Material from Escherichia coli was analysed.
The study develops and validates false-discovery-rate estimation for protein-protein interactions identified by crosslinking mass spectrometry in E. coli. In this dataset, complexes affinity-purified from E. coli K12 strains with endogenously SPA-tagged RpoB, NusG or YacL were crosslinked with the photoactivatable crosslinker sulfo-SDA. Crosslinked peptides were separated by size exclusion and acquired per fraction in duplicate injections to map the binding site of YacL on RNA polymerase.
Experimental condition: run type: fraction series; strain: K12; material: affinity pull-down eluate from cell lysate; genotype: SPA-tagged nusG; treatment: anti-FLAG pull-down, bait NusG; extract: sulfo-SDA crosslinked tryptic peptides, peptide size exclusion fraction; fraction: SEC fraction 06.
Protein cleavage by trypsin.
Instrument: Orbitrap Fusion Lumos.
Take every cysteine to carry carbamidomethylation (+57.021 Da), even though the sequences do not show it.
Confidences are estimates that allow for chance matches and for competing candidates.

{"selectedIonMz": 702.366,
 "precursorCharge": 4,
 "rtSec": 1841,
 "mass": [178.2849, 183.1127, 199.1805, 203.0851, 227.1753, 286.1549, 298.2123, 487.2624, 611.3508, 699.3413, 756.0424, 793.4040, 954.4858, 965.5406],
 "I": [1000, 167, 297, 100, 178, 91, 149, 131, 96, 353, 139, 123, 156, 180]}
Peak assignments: y5 487.2624 | y7 699.3413 | y24(3+) 793.4040 | b2 227.1753 | b3 298.2123 | a2 199.1805 | internal AM 203.0851
Peptide call: ILAMLGDSVTTDHISPAGSIKPDSPAGR (weak)
Neutral mass: 2805.435 Da